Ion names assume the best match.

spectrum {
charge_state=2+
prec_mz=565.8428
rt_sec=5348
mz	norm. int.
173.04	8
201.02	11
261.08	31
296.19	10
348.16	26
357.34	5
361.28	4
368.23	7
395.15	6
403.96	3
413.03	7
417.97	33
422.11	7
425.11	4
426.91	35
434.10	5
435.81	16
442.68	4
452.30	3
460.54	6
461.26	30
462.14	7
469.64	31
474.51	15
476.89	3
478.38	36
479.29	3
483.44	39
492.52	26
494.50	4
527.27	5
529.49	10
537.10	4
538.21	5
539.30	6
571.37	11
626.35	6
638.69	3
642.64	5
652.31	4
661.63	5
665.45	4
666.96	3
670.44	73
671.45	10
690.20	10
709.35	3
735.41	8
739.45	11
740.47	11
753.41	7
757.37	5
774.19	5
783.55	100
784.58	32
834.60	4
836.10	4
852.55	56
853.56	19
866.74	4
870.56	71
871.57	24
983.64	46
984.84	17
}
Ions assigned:
261.08  y2
348.16  y3
461.26  y4
201.02  b2
357.34  b3
571.37  b5
670.44  b6
783.55  b7
870.56  b8
435.81  b8²⁺
983.64  b9
492.52  b9²⁺
452.30  b4-H2O
852.55  b8-H2O
173.04  a2
462.14  y4 isotope
671.45  b6 isotope
784.58  b7 isotope
871.57  b8 isotope
984.84  b9 isotope
Proposed sequence: LSRLTVLSLE 99%
Modified residues: none
Theoretical neutral mass: 1129.6707 Da
Cleavages seen: 7 of 9
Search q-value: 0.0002

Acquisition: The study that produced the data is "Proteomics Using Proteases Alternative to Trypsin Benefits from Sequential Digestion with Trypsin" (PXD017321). Source species: Schizosaccharomyces pombe OY26. Conditions of this sample: strain: oy26; material: whole cell lysate; extract: in-gel digest with GluC. Proteolytic enzyme: Glu-C. Spectra were recorded on LTQ Orbitrap Elite using CID fragmentation. The fragment scans are low resolution (about ±0.5 m/z).